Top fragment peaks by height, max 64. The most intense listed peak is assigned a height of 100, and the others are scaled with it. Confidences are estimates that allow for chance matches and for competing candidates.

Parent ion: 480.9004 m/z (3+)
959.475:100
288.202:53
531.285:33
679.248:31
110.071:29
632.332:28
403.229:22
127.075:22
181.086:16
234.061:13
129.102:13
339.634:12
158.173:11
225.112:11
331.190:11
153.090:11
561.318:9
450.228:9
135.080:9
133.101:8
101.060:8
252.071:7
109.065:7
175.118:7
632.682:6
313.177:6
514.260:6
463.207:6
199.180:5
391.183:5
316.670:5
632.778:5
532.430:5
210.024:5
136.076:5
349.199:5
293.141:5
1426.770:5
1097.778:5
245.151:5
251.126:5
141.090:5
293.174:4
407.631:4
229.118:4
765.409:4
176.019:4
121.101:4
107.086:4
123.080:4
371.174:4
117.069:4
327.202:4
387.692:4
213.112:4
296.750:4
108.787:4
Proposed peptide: QWHEDITQDLR
Reliability: 99%
Lower-ranked matches: none
Modified residues: none | Theoretical neutral mass: 1439.6793 Da | Share of listed intensity explained: 36% | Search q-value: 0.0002 | From protein: Histone acetyltransferase p300 (EP300, Q09472) | Protein's organism: Homo sapiens | Observed mass: 1439.679 Da
Fragment assignments: 288.202 y2, 531.285 y4, 679.248 b5-NH3, 110.071 Imm-H, 632.332 y5, 403.229 y3, 339.634 b5-H2O++, 175.118 y1, 514.260 y4-NH3, 316.670 y5++

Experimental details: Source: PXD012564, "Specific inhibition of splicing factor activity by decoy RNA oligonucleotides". The sample is from Homo sapiens. Experimental condition: strain: HEK293; material: nuclear extract; extract: biotinylated RNA oligonucleotide pull-down. The digestion used trypsin. Run on Q Exactive. Charge deconvolution was applied to those fragments whose charge was readable.